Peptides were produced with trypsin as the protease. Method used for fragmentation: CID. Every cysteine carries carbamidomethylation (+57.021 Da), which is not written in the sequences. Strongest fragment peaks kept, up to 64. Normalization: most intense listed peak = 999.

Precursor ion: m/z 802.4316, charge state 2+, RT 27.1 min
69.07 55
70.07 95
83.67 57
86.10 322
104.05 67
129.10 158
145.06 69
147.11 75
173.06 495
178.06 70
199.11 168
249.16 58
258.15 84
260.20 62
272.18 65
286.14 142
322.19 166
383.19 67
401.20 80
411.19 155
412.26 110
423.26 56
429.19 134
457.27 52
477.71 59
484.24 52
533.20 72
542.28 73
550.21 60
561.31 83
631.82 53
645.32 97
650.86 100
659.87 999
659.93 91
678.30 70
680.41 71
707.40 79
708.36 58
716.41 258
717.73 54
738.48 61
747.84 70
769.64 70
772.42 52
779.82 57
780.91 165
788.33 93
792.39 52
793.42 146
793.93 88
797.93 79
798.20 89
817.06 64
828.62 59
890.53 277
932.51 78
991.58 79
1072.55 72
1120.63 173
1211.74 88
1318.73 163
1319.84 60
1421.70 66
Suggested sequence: (+43.01)-ELPTETPLVSAYLK
Estimated probability: 90%
Modifications: carbamylation on the N-terminus; Calculated mass: 1602.8505 Da; Mass error: -1.1 ppm; Intensity explained: 51%; Bond coverage: 9 of 13; Observed mass: 1602.849 Da
Explained peaks: Imm-P at 70.07 | Imm-L/I at 86.10 | y1-H2O at 129.10 | a1 at 145.06 | y1 at 147.11 | b1 at 173.06 | a2 at 258.15 | y2 at 260.20 | b2 at 286.14 | b3 at 383.19 | y3 at 423.26 | b4 at 484.24 | y12-H2O^2 at 650.86 | y12^2 at 659.87 | y13-H2O^2 at 707.40 | y13^2 at 716.41 | y8 at 890.53 | y9 at 991.58 | y10 at 1120.63 | y12 at 1318.73